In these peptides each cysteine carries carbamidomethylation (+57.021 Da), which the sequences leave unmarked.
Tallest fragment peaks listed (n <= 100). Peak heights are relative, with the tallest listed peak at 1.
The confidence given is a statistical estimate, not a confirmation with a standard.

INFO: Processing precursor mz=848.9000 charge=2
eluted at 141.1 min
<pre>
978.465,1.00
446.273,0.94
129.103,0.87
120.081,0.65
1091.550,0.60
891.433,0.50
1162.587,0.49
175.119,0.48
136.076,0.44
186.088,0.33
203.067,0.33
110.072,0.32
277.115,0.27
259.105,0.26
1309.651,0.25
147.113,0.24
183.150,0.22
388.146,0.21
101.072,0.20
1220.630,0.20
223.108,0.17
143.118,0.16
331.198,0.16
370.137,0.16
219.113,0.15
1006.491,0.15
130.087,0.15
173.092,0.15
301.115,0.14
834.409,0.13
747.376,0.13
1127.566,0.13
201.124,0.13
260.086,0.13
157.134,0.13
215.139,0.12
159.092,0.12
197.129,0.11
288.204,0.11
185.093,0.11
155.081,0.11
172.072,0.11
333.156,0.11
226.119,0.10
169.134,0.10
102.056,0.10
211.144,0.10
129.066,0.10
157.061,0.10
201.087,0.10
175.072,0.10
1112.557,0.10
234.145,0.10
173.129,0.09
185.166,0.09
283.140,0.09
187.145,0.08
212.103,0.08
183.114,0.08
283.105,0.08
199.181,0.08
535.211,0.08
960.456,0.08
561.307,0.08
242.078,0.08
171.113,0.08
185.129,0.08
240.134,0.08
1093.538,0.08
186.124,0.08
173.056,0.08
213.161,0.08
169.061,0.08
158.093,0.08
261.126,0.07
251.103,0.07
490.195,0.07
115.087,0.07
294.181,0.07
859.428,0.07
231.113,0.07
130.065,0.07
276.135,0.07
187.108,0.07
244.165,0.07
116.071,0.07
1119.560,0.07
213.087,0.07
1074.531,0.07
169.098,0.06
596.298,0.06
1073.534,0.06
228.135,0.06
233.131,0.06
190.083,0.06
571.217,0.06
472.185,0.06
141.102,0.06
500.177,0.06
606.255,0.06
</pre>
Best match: SDGQFALSGSWDGTLR
Conf.: confident
Elemental formula: C73H109N21O26
Precursor mass error: +0.1 ppm
Explained intensity: 54%
From protein: Small ribosomal subunit protein RACK1 (RACK1, P63244)
Location: 73-88
Species: Homo sapiens
Neutral mass: 1695.785 Da
Residues the ladder does not order: S1-D2, G13-T14
Fragment annotation:
immonium Q 101.072
immonium F 120.081
int AL-CO 157.134
y1-NH3 158.093
immonium W 159.092
int DG 173.056
int LS-CO 173.129
a2 175.072
y1 175.119
int LS-H2O 183.114
int AL 185.129
int GQ 186.088
int TL-CO 187.145
int TL-H2O 197.129
int LS 201.124
b2 203.067
int TL 215.139
int FA 219.113
b3-H2O 242.078
b3 260.086
int QF 276.135
y2 288.204
int DGQ 301.115
int GQF 333.156
b4-H2O 370.137
b4 388.146
y4 446.273
b5 535.211
y5 561.307
b6 606.255
y6 747.376
y7 834.409
y8 891.433
y9-H2O 960.456
y9 978.465
y10-H2O 1073.534
y10-NH3 1074.531
y10 1091.550
y11 1162.587
y12 1309.651

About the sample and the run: Sampled organism(s): Homo sapiens. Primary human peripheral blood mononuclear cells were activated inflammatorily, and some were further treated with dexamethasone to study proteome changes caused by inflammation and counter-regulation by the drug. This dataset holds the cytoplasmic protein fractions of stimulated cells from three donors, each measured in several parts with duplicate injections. Tandem mass spectra were obtained by HCD.